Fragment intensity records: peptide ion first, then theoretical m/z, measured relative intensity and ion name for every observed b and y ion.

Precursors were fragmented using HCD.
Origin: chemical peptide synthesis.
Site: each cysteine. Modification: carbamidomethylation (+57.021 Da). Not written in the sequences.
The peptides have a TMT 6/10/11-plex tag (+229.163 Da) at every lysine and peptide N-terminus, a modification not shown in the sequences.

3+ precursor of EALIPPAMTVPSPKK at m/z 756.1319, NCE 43
m/z 359.213 intensité 24 (b1)
m/z 376.276 intensité 16 (y1)
m/z 415.797 intensité 11 (y3^2)
m/z 430.250 intensité 63 (b2)
m/z 459.313 intensité 4 (y4^2)
m/z 507.839 intensité 21 (y5^2)
m/z 543.334 intensité 100 (b3)
m/z 557.373 intensité 2 (y6^2)
m/z 656.418 intensité 68 (b4)
m/z 733.534 intensité 2 (y2)
m/z 805.989 intensité 2 (y11^2)
m/z 830.586 intensité 16 (y3)
m/z 917.618 intensité 4 (y4)
m/z 921.561 intensité 2 (b7)
m/z 1014.671 intensité 19 (y5)
m/z 1113.740 intensité 1 (y6)

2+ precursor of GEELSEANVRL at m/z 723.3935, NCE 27
m/z 287.192 intensité 6 (b1)
m/z 288.203 intensité 6 (y2)
m/z 387.271 intensité 8 (y3)
m/z 416.234 intensité 30 (b2)
m/z 545.277 intensité 32 (b3)
m/z 572.352 intensité 57 (y5)
m/z 657.846 intensité 100 (b10^2)
m/z 658.361 intensité 55 (b4)
m/z 745.393 intensité 11 (b5)
m/z 788.426 intensité 15 (y7)
m/z 874.436 intensité 43 (b6)
m/z 901.510 intensité 17 (y8)
m/z 945.473 intensité 13 (b7)
m/z 1059.516 intensité 13 (b8)
m/z 1158.584 intensité 8 (b9)
m/z 1159.595 intensité 8 (y10)

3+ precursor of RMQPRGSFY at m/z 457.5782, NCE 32
m/z 182.081 intensité 100 (y1)
m/z 193.639 intensité 15 (b1^2)
m/z 259.160 intensité 2 (b2^2)
m/z 323.189 intensité 9 (b3^2)
m/z 329.150 intensité 13 (y2)
m/z 386.271 intensité 4 (b1)
m/z 449.766 intensité 6 (b5^2)
m/z 478.276 intensité 2 (b6^2)
m/z 517.312 intensité 13 (b2)
m/z 521.793 intensité 15 (b7^2)
m/z 595.327 intensité 21 (b8^2)
m/z 645.370 intensité 4 (b3)
m/z 726.357 intensité 21 (y6)
m/z 854.416 intensité 6 (y7)
m/z 985.456 intensité 9 (y8)

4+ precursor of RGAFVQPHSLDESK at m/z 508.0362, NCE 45
m/z 193.639 intensité 2 (b1^2)
m/z 222.150 intensité 1 (b2^2)
m/z 257.669 intensité 3 (b3^2)
m/z 331.203 intensité 28 (b4^2)
m/z 374.884 intensité 4 (b8^3)
m/z 376.276 intensité 22 (y1)
m/z 380.737 intensité 45 (b5^2)
m/z 386.271 intensité 3 (b1)
m/z 403.895 intensité 4 (b9^3)
m/z 444.766 intensité 100 (b6^2)
m/z 463.308 intensité 25 (y2)
m/z 493.293 intensité 7 (b7^2)
m/z 561.822 intensité 2 (b8^2)
m/z 592.350 intensité 16 (y3)
m/z 605.338 intensité 2 (b9^2)
m/z 661.398 intensité 13 (b4)
m/z 707.377 intensité 19 (y4)
m/z 760.467 intensité 18 (b5)
m/z 820.461 intensité 5 (y5)
m/z 888.525 intensité 13 (b6)
m/z 907.493 intensité 5 (y6)

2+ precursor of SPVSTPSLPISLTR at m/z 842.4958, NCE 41
m/z 175.119 intensité 49 (y1)
m/z 276.167 intensité 10 (y2)
m/z 317.202 intensité 100 (b1)
m/z 389.251 intensité 7 (y3)
m/z 414.255 intensité 5 (b2)
m/z 476.283 intensité 14 (y4)
m/z 513.323 intensité 29 (b3)
m/z 589.367 intensité 3 (y5)
m/z 600.355 intensité 34 (b4)
m/z 684.398 intensité 3 (y13^2)
m/z 686.420 intensité 36 (y6)
m/z 701.403 intensité 37 (b5)
m/z 798.456 intensité 1 (b6)
m/z 799.504 intensité 9 (y7)
m/z 885.488 intensité 27 (b7)
m/z 983.588 intensité 69 (y9)
m/z 998.572 intensité 20 (b8)
m/z 1084.636 intensité 13 (y10)
m/z 1171.668 intensité 31 (y11)
m/z 1208.709 intensité 2 (b10)
m/z 1270.737 intensité 9 (y12)
m/z 1367.789 intensité 52 (y13)
m/z 1509.873 intensité 7 (b13)

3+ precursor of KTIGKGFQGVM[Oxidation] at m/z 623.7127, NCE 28
m/z 166.053 intensité 100 (y1)
m/z 265.122 intensité 15 (y2)
m/z 294.218 intensité 26 (b1^2)
m/z 322.143 intensité 11 (y3)
m/z 344.742 intensité 19 (b2^2)
m/z 401.284 intensité 56 (b3^2)
m/z 429.794 intensité 7 (b4^2)
m/z 450.202 intensité 4 (y4)
m/z 608.423 intensité 19 (b5^2)
m/z 636.934 intensité 4 (b6^2)
m/z 710.468 intensité 22 (b7^2)
m/z 774.497 intensité 44 (b8^2)
m/z 801.560 intensité 4 (b3)
m/z 803.008 intensité 33 (b9^2)
m/z 852.542 intensité 67 (b10^2)
m/z 1068.571 intensité 7 (y8)

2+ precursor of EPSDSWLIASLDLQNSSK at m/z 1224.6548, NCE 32
m/z 359.213 intensité 84 (b1)
m/z 376.276 intensité 19 (y1)
m/z 456.266 intensité 4 (b2)
m/z 463.308 intensité 16 (y2)
m/z 543.298 intensité 6 (b3)
m/z 550.340 intensité 21 (y3)
m/z 658.325 intensité 100 (b4)
m/z 664.383 intensité 28 (y4)
m/z 745.357 intensité 17 (b5)
m/z 792.441 intensité 17 (y5)
m/z 905.525 intensité 61 (y6)
m/z 931.436 intensité 23 (b6)
m/z 1020.552 intensité 23 (y7)
m/z 1044.520 intensité 41 (b7)
m/z 1045.552 intensité 23 (y17^2)
m/z 1133.636 intensité 10 (y8)
m/z 1157.604 intensité 42 (b8)
m/z 1220.668 intensité 31 (y9)
m/z 1228.641 intensité 23 (b9)
m/z 1291.706 intensité 48 (y10)
m/z 1315.673 intensité 6 (b10)
m/z 1404.790 intensité 19 (y11)
m/z 1517.874 intensité 9 (y12)
m/z 1543.784 intensité 12 (b12)
m/z 1703.953 intensité 4 (y13)
m/z 1790.985 intensité 8 (y14)